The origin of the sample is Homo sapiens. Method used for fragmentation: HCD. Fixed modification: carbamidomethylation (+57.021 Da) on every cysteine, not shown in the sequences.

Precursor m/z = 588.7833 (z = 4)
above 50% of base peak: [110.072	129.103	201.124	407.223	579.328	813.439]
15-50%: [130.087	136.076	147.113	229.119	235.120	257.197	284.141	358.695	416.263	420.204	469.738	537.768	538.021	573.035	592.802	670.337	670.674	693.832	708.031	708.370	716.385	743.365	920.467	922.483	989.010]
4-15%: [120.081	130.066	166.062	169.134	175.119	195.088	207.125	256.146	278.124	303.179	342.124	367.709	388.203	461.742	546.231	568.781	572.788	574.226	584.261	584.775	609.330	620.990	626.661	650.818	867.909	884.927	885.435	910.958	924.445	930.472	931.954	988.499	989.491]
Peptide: M[Oxidation]GHGGKPWVSDFSHPHYLAGR, 0.99
PTMs: oxidation on M1 | Formula: C106H150N32O28S | Monoisotopic mass: 2351.1018 Da | Precursor mass error: +1.0 ppm | Intensity explained: 44% | Bond coverage: 12 of 20 | Source protein: Cytosolic non-specific dipeptidase (CNDP2, Q96KP4) | Location: 378-398 | Species: Homo sapiens | Order taken from the database: M1-G2, G4-K6, P7-W8, S10-D11, F12-H14, A19-G20
Fragment annotation: imm H 110.072 | imm F 120.081 | imm Y 136.076 | y1 175.119 | b3-CH4SO 278.124 | y3 303.179 | b3 342.124 | y6++ 358.695 | y7++ 407.223 | y4 416.263 | y19++++ 537.768 | y19++++ 13C 538.021 | parent-CH4SO++++ 572.788 | parent-CH4SO++++ 13C 573.035 | y5 579.328 | b6 584.261 | y10++ 592.802 | y12++ 693.832 | y6 716.385 | y13++ 743.365 | y7 813.439 | y15++ 884.927 | y15++ 13C 885.435